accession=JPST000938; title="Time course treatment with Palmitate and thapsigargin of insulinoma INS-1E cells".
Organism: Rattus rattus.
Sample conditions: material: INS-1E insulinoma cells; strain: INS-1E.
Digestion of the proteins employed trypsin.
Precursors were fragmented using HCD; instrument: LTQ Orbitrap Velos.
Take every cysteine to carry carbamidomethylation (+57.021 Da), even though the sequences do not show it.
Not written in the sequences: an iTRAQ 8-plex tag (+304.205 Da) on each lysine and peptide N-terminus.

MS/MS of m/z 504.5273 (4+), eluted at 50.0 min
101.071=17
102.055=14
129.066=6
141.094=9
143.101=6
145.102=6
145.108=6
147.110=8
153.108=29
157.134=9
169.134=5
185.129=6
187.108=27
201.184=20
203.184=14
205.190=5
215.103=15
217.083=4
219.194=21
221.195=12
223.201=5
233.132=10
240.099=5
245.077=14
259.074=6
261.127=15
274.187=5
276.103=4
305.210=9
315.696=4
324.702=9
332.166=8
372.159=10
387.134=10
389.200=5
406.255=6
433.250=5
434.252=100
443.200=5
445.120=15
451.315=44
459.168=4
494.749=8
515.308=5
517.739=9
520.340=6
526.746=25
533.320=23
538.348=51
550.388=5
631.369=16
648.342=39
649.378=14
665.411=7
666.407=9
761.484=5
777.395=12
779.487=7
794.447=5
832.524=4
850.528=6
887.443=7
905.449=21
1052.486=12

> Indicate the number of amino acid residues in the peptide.
Residue count: 12.

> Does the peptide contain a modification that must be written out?
Yes, record oxidation on M6.

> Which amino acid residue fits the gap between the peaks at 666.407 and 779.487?
The gap amounts to 113.080; the matching residue is leucine or isoleucine (L/I) at residue mass 113.084.

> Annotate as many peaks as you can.
- y_1 +K, 451.315
- y_2 +S, 538.348
- y_3 +Q, 666.407
- y_4 +I, 779.487
- y_5 +A, 850.528
- b_1 +E, 434.252
- b_2 +V, 533.320
- b_3 +D, 648.342
- b_4 +E, 777.395
- b_5 +Q, 905.449
- b_6 +M[Oxidation], 1052.486
- y_2-H2O, 520.340
- y_3-NH3, 649.378
- y_3-H2O++, 324.702
- y_4-H2O, 761.484
- y_5-H2O, 832.524
- b_2-H2O, 515.308
- b_5-H2O, 887.443
- a_1, 406.255
- internal-LA-CO, 157.134
- internal-LA, 185.129
- internal-VD-CO, 187.108
- internal-VD, 215.103
- internal-DE-CO, 217.083
- internal-M[Oxidation]L-CO, 233.132
- internal-DE, 245.077
- internal-M[Oxidation]L, 261.127
- internal-QM[Oxidation], 276.103
- internal-M[Oxidation]LA, 332.166
- immonium Q, 101.071
- immonium E, 102.055
- tag ion, 305.210

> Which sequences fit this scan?
EVDEQM[Oxidation]LAIQSK
Reliability: firm

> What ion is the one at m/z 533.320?
The peak at m/z 533.320 is the ion b_2, which here means the first 2 residues (EV), charge 1+.

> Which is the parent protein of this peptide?
Tubulin beta-3 chain (Tubb3, Q4QRB4, Rattus norvegicus), residues 325 to 336; number of other genes with the same peptide: 1.

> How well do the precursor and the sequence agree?
Theoretical m/z 504.5289; mass error -3.2 ppm.